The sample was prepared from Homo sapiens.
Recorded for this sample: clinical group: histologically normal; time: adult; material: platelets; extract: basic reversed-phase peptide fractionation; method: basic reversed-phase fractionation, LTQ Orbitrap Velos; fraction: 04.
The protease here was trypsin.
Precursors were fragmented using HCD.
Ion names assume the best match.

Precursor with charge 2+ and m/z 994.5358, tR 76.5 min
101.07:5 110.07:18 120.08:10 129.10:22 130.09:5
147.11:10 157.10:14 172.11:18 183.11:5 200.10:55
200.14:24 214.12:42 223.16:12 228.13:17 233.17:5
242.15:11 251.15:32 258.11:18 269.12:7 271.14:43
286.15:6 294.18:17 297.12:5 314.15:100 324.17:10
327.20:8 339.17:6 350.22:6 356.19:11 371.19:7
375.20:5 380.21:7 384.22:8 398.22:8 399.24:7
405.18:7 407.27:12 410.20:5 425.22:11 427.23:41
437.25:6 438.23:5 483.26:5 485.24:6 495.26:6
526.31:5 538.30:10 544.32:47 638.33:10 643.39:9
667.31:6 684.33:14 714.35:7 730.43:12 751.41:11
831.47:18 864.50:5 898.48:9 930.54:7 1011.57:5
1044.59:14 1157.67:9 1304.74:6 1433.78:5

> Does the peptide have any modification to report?
Yes, it carries carbamylation on the N-terminus.

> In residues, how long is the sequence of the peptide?
Number of residues: 17.

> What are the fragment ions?
101.07 immonium Q | 110.07 immonium H | 120.08 immonium F | 129.10 y1-H2O | 130.09 y1-NH3 | 147.11 y1 | 172.11 a2 | 200.10 b2 | 200.14 int(NL-CO) | 214.12 int(VN) | 223.16 int(HL-CO) | 228.13 int(NL) | 242.15 int(LQ) | 251.15 int(HL) | 258.11 int(QE) | 286.15 a3 | 294.18 y2 | 297.12 b3-NH3 | 314.15 b3 | 324.17 int(SVH) | 327.20 int(VNL) | 350.22 int(VHL) | 356.19 int(NLQ) | 371.19 int(LQE) | 375.20 int(FLN) | 398.22 int(HLF) | 399.24 a4 | 405.18 int(QEF) | 407.27 y3 | 410.20 b4-NH3 | 425.22 int(TSVH) | 427.23 b4 | 437.25 int(SVHL) | 485.24 int(NLQE) | 526.31 y4-H2O | 544.32 y4 | 643.39 y5 | 667.31 b6-NH3 | 684.33 b6 | 730.43 y6 | 831.47 y7 | 930.54 y8 | 1044.59 y9 | 1157.67 y10 | 1304.74 y11 | 1433.78 y12

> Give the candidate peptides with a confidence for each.
(+43.01)-GVNLQEFLNVTSVHLFK (near certain, 99%)

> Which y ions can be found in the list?
y1, y2, y3, y4, y5, y6, y7, y8, y9, y10, y11 and y12.

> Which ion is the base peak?
m/z 314.15 is b3: the first 3 residues (GVN), charge 1+.